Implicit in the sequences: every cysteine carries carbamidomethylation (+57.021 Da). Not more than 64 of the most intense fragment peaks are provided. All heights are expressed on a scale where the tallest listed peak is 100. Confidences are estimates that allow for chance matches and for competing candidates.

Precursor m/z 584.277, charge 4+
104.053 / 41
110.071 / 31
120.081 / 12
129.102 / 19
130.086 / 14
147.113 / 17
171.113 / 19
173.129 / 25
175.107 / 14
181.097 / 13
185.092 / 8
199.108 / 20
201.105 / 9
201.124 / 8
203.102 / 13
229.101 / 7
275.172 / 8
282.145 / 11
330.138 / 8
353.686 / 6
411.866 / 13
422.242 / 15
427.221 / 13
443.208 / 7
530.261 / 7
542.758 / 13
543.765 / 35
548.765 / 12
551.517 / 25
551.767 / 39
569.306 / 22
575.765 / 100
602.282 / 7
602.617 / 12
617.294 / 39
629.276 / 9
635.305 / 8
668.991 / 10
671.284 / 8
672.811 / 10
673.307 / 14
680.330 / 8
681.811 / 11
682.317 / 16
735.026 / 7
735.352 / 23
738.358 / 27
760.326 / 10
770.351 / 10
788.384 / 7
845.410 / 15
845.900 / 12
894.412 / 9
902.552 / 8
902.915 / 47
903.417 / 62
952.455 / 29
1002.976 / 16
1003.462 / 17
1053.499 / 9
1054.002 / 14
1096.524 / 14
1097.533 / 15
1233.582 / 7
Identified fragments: 104.053 -> immonium M, 110.071 -> immonium H, 120.081 -> immonium F, 129.102 -> y1-H2O, 130.086 -> y1-NH3, 147.113 -> y1, 171.113 -> int(PT-CO), 173.129 -> int(TV-CO), 175.107 -> int(TT-CO), 181.097 -> int(PT-H2O), 185.092 -> int(TT-H2O), 199.108 -> int(PT), 201.105 -> a2, 201.124 -> int(TV), 203.102 -> int(TT), 229.101 -> b2, 275.172 -> y2, 353.686 -> y5 2+, 411.866 -> y10 3+, 422.242 -> y3, 427.221 -> y6 2+, 530.261 -> b5, 548.765 -> y9 2+, 551.517 -> y19 4+, 551.767 -> y19 4+ isotope, 569.306 -> y4, 602.282 -> y15 3+, 602.617 -> y15 3+ isotope, 617.294 -> y10 2+, 629.276 -> int(PTTVDD), 635.305 -> y16 3+, 668.991 -> y17 3+, 672.811 -> y11-H2O 2+, 673.307 -> y11-NH3 2+, 681.811 -> y11 2+, 682.317 -> y11 2+ isotope, 735.026 -> y19 3+, 738.358 -> y12 2+, 760.326 -> b7, 845.410 -> y14 2+, 894.412 -> y15-NH3 2+, 902.915 -> y15 2+, 903.417 -> y15 2+ isotope, 952.455 -> y16 2+, 1002.976 -> y17 2+, 1053.499 -> y18 2+, 1054.002 -> y18 2+ isotope, 1096.524 -> y9, 1097.533 -> y9 isotope, 1233.582 -> y10
Ranked matches:
#1 MPTTVDDVLEHGGEFHFFQK (99%)
Mods: none
Calculated monoisotopic mass: 2333.0787 Da
Backbone bonds with an ion: 17 of 19
Precursor neutral mass: 2333.079 Da

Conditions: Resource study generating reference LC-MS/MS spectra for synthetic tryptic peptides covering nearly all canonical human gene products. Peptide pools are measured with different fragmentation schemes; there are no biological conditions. Sample details: run type: standard. Precursors were fragmented using HCD. These are synthetic peptides, not a digest.